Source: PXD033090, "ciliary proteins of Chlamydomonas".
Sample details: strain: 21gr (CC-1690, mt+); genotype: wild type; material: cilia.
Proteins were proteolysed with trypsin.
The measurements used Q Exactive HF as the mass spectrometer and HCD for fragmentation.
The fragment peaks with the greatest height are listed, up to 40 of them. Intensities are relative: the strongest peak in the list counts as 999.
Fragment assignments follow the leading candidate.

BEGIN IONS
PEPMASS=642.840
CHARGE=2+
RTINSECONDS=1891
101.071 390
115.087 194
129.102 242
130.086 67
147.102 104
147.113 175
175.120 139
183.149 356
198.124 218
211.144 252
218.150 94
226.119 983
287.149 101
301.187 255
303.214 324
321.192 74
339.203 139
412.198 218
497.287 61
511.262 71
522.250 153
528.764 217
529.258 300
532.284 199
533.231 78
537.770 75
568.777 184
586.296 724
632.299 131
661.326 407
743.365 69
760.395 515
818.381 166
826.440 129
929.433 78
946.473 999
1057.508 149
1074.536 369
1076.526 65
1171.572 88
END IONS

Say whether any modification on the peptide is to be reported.
No, none.

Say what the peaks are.
147.113 = y1, 303.214 = y2, 532.284 = y4, 661.326 = y5, 760.395 = y6, 946.473 = y7, 1074.536 = y8, 537.770 = y8²⁺, 586.296 = y9²⁺, 211.144 = b2, 339.203 = b3, 129.102 = y1-H2O, 130.086 = y1-NH3, 743.365 = y6-NH3, 1057.508 = y8-NH3, 528.764 = y8-H2O²⁺, 529.258 = y8-NH3²⁺, 321.192 = b3-H2O, 183.149 = a2, 198.124 = internal PQ-CO, 226.119 = internal PQ, 412.198 = internal PQW, 101.071 = imm Q

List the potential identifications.
LPQWVENDRK 99%